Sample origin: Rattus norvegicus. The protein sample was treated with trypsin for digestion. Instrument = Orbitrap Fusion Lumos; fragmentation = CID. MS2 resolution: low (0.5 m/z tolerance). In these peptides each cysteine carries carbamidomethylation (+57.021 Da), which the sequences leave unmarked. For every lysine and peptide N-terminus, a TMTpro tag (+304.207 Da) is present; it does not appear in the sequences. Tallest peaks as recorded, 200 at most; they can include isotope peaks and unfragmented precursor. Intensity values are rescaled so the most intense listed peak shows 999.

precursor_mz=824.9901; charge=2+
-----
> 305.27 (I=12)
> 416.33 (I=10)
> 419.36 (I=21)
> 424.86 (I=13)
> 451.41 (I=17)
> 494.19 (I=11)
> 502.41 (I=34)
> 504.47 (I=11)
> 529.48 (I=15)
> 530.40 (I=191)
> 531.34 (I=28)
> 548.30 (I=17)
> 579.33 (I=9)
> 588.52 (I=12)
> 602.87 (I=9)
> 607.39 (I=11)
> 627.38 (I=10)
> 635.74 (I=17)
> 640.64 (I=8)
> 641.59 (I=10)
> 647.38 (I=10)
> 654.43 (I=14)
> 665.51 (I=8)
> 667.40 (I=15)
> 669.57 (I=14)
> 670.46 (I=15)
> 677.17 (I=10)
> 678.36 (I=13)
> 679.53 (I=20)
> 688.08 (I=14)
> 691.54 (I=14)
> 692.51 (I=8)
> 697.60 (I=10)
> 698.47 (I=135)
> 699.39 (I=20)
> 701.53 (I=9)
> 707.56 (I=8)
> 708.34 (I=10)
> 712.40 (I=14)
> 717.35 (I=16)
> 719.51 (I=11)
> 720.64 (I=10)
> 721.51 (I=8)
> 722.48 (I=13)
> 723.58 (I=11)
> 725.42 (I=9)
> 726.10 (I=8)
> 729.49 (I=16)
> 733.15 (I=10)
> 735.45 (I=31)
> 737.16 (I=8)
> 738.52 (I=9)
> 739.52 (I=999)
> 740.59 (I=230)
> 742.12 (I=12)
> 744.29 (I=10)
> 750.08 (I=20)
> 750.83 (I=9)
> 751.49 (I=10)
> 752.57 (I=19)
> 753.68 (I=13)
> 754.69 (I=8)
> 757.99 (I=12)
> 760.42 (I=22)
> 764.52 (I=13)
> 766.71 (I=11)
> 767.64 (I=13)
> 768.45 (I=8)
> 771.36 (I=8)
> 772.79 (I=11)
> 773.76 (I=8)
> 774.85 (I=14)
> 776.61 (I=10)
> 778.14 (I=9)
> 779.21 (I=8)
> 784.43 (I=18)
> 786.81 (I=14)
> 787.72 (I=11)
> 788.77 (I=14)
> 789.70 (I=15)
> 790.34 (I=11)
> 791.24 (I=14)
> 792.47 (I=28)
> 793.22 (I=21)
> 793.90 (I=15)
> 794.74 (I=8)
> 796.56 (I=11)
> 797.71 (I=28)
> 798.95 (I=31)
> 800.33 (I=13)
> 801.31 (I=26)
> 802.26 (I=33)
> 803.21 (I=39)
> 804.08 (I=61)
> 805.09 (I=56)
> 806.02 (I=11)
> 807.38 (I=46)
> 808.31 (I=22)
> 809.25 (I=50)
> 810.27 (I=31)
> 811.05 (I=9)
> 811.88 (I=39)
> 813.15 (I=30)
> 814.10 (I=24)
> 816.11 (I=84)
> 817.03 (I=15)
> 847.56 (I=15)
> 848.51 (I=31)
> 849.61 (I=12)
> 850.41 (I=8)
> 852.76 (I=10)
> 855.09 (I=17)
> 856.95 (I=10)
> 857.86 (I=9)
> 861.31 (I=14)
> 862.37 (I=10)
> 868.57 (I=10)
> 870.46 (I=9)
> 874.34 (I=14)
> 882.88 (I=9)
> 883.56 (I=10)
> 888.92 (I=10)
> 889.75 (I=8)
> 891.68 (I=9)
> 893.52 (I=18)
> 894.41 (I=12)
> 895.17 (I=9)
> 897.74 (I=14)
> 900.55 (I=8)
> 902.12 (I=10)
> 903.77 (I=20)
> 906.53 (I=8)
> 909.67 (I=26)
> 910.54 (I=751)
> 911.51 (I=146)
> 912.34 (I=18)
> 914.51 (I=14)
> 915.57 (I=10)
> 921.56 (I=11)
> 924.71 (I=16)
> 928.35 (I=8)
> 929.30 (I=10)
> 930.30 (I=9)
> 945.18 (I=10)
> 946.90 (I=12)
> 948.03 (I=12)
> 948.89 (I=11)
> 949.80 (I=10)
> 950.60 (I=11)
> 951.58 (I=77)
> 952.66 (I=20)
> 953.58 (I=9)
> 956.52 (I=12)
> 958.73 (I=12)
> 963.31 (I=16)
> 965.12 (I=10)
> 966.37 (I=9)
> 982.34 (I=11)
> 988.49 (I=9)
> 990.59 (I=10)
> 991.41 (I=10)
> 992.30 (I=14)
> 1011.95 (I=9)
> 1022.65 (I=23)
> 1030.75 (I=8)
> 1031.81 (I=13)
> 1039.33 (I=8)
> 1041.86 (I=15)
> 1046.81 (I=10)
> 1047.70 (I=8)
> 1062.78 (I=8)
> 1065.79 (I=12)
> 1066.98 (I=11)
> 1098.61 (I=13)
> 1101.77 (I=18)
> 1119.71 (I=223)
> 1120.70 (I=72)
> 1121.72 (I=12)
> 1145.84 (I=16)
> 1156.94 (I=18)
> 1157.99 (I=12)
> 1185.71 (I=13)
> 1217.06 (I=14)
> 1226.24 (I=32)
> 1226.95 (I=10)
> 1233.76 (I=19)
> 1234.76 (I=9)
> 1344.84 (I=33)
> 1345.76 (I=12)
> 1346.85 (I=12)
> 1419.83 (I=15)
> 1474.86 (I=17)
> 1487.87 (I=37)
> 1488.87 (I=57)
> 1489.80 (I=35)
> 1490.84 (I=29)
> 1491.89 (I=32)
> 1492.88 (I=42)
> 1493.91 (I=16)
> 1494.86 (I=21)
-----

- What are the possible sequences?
  PQPAPDPLLLQR - firm

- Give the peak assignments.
  739.52 (y6); 951.58 (y8); 1022.65 (y9); 1119.71 (y10); 530.40 (b2); 698.47 (b4); 910.54 (b6); 1120.70 (b8); 502.41 (a2); 816.11 (precursor-H2O++); 531.34 (b2 isotope); 699.39 (b4 isotope); 740.59 (y6 isotope); 911.51 (b6 isotope); 952.66 (y8 isotope); 1121.72 (b8 isotope)

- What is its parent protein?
  FERM domain containing kindlin 3 (Fermt3, B2GVB9), residues 201 to 212.

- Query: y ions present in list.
  y6, y8, y9 and y10.

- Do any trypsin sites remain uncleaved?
  The peptide contains none.

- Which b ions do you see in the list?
  b2, b4, b6 and b8.